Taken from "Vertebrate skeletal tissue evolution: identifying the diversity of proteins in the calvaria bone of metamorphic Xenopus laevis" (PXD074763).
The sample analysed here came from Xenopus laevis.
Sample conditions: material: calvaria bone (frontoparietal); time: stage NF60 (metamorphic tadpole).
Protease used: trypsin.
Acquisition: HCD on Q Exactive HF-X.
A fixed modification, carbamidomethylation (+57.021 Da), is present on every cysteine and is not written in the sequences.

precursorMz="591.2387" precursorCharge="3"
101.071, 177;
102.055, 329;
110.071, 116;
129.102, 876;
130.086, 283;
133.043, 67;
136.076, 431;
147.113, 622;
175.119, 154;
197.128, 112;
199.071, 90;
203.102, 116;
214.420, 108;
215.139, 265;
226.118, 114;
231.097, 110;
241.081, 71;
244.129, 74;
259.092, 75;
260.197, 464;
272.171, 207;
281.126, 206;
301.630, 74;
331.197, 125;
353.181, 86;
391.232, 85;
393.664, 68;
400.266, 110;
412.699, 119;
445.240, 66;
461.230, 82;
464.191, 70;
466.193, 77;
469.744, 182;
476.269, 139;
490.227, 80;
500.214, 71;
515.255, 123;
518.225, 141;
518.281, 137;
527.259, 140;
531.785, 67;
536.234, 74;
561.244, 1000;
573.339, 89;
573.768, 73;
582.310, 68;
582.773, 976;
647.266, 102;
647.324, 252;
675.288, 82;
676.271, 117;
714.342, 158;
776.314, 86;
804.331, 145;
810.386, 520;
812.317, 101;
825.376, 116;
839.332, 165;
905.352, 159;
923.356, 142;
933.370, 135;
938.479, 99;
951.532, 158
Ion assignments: 175.119 [y1 +R], 464.191 [y3 +CE], 561.244 [y4 +P], 281.126 [y4^2+], 676.271 [y5 +D], 839.332 [y6 +Y], 515.255 [b4], 675.288 [b5 +C], 804.331 [b6 +E], 933.370 [b7 +E], 393.664 [b6-H2O^2+], 101.071 [a1], 102.055 [imm E], 133.043 [imm C(cam)], 136.076 [imm Y]
Candidate peptides:
  QRETCEEYDPCER (99%)
Chemical formula: C69H106N22O29S2
Bond coverage: 8 of 12
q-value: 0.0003
Protein match: Matrix Gla protein (mgp.S, A0A974D2Q9)
Location: 69-81
Organism: Xenopus laevis
Neutral mass: 1770.694 Da
Residues whose order the peaks leave open: Q1-T4, C11-E12
Probable second peptide in the scan: EDKYEEEIK [z=2] - 147.113 [y1], 260.197 [y2], 518.281 [y4], 536.234 [b4], 647.324 [y5], 810.386 [y6], 923.356 [b7], 938.479 [y7]